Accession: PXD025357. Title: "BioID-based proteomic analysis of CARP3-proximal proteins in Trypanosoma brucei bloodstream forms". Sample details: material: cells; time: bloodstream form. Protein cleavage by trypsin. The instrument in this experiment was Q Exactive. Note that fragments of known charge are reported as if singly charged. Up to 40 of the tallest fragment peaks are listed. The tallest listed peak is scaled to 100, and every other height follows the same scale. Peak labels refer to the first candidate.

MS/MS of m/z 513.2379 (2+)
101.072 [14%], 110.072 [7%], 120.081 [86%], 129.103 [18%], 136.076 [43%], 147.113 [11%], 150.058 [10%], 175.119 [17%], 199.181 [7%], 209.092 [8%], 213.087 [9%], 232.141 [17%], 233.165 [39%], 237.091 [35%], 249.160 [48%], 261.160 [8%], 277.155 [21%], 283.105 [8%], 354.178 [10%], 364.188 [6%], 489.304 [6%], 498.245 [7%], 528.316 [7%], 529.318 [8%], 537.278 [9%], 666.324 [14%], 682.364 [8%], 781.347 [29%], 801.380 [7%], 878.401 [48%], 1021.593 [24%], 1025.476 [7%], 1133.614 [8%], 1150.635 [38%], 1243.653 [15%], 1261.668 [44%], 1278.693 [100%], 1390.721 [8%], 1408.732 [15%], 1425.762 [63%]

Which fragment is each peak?
175.12 = y1 +R, 232.14 = y2 +G, 537.28 = y5 +SFA, 666.32 = y6 +E, 781.35 = y7 +D, 878.40 = y8 +P, 1025.48 = parent, 120.08 = F immonium

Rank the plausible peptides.
1. FPDESFAGR (almost certain, 99%)

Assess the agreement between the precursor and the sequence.
The calculated m/z equals 513.2380; accordingly, the error equals -0.2 ppm.

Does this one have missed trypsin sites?
No missed sites.

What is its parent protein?
Peptidyl-prolyl cis-trans isomerase (27H14.160, Q585R7), residues 187 to 195 (other genes whose proteins hold it: 1).